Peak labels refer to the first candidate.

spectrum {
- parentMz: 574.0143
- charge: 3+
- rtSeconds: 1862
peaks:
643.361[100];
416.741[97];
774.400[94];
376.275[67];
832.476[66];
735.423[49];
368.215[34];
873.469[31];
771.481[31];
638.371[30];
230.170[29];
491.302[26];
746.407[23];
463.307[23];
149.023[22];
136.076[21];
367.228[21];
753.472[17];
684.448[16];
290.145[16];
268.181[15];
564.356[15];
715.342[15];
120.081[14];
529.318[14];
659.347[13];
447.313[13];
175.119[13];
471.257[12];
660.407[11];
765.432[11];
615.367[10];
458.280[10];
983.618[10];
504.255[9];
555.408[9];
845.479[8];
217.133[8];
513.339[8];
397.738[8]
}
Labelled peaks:
- 376.275: y1
- 463.307: y2
- 564.356: y3
- 765.432: y5
- 555.408: b3
- 684.448: b4
- 771.481: b5
- 753.472: b5-H2O
- 230.170: intact tag
Proposed peptide: [TMT6plex]-VLLESLANSTSK[TMT6plex] (99%)
Modified residues: a TMT 6/10/11-plex tag on the N-terminus and a TMT 6/10/11-plex tag on K12 | Elemental formula: C70[13C]8H136N16[15N]2O24 | Calculated mass: 1719.0184 Da | Mass error: +1.6 ppm | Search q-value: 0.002 | Measured neutral mass: 1719.021 Da

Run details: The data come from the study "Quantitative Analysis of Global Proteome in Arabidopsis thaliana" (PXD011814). The sample analysed here came from Arabidopsis thaliana. Sample details: material: seedling. Digested with trypsin. Mass spectrometer Q Exactive, fragmentation HCD.